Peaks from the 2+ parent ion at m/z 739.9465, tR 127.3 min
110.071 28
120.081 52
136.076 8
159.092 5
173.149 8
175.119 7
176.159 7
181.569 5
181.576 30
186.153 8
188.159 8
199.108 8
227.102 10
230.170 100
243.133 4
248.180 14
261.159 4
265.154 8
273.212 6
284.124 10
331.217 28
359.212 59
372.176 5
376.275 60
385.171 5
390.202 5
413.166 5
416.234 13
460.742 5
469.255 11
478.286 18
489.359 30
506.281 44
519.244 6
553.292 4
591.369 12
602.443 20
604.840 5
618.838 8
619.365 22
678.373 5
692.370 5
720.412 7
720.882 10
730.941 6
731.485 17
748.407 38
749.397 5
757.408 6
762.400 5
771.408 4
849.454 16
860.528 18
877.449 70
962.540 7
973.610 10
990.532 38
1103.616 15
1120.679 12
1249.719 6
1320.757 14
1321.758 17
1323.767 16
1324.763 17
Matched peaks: 120.081 -> Imm-F | 230.170 -> cleaved tag | 243.133 -> internal-LE | 261.159 -> internal-FL | 331.217 -> a1 | 359.212 -> b1 | 372.176 -> internal-LEE | 376.275 -> y1 | 390.202 -> internal-FLE | 478.286 -> a2 | 489.359 -> y2 | 506.281 -> b2 | 519.244 -> internal-FLEE | 591.369 -> a3 | 602.443 -> y3 | 619.365 -> b3 | 720.412 -> a4 | 730.941 -> precursor-H2O 2+ | 731.485 -> y4 | 748.407 -> b4 | 849.454 -> a5 | 860.528 -> y5 | 877.449 -> b5 | 962.540 -> a6 | 973.610 -> y6 | 990.532 -> b6 | 1103.616 -> b7 | 1120.679 -> y7
Top hit: [+229.1629]-EFLEEIIK[+229.1629] - 85%; [+229.1629]-EFLEELLK[+229.1629] - 15%
These differ only by I and L, which have the same mass.
Modified residues: a TMT 6/10/11-plex tag on the N-terminus and a TMT 6/10/11-plex tag on K8 | Error: -0.9 ppm | Intensity explained: 68% | Residues the ladder does not order: none

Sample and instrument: Sampled organism(s): Mus musculus. For digestion, trypsin was used. MS2 spectra: HCD, acquired on Orbitrap Eclipse.